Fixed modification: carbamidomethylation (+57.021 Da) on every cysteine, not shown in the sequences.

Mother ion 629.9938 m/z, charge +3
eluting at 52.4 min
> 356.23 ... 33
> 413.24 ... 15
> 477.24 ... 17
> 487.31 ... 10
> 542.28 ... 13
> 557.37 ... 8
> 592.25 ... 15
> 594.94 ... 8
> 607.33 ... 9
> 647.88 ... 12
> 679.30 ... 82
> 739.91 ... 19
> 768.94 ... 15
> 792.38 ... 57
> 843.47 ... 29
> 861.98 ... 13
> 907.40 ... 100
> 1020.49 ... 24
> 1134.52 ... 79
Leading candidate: [Acetyl]-SLLADLVNLDISDNSEK [secure, 99%]
Mods: acetylation on the N-terminus | Chemical formula: C80H134N20O32 | Share of listed intensity explained: 69% | Bonds covered: 8 of 16 | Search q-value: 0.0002
Fragment annotation:
907.40 → y8
679.30 → y6
1134.52 → y10
792.38 → y7
1020.49 → y9
477.24 → y4
592.25 → y5
542.28 → b5

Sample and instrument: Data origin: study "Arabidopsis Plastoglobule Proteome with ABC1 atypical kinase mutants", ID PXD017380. Organism(s): Arabidopsis thaliana. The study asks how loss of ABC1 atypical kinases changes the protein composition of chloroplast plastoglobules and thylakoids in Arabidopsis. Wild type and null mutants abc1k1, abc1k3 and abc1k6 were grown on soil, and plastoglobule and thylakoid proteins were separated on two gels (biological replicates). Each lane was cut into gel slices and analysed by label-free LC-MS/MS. Sample details: strain: Col-0; time: 2.5 weeks growth; medium: soil, 16 hour photoperiod. Proteins were proteolysed with trypsin. Acquired on Q Exactive.